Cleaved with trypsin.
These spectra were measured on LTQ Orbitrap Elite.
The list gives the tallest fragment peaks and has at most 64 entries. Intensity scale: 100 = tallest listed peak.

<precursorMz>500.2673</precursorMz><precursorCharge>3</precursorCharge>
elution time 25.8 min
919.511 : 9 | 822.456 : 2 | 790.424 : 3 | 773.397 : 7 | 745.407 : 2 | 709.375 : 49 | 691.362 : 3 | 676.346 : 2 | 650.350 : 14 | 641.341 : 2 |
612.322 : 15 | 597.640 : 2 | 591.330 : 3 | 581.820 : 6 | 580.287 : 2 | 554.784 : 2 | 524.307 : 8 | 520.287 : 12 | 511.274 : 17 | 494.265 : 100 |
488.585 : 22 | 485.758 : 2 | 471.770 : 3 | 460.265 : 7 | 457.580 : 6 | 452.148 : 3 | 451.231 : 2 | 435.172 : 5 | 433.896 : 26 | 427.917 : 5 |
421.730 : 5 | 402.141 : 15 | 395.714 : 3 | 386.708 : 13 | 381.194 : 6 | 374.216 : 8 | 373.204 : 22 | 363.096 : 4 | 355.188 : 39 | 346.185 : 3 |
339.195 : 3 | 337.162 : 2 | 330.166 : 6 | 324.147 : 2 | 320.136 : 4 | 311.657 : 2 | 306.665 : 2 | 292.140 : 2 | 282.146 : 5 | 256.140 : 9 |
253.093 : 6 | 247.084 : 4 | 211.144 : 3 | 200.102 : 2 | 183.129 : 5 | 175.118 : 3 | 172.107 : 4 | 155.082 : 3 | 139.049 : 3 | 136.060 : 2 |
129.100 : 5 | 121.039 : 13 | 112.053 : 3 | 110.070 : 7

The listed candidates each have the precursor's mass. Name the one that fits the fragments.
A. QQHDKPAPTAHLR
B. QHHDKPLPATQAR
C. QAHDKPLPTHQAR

Which one? C, QAHDKPLPTHQAR. Matched b and y ion counts: 1 for A, 2 for B and 18 for C.

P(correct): 0.99
Ion assignments: 110.070 [H immonium], 172.107 [a(2)], 175.118 [y(1)], 200.102 [b(2)], 211.144 [PL internal], 253.093 [HD internal], 256.140 [y(4)++], 306.665 [y(5)++], 320.136 [b(3)-NH3], 330.166 [b(6)-H2O++], 337.162 [b(3)], 346.185 [y(6)-H2O++], 355.188 [y(6)++], 374.216 [y(3)], 386.708 [b(7)-H2O++], 395.714 [b(7)++], 457.580 [y(12)+++], 485.758 [b(9)-H2O++], 494.265 [precursor-H2O+++], 511.274 [y(4)], 524.307 [y(9)++], 554.784 [b(10)-NH3++], 580.287 [b(5)], 581.820 [y(10)++], 612.322 [y(5)], 641.341 [y(11)-H2O++], 650.350 [y(11)++], 691.362 [y(6)-H2O], 709.375 [y(6)], 773.397 [b(7)-NH3], 790.424 [b(7)], 822.456 [y(7)], 919.511 [y(8)]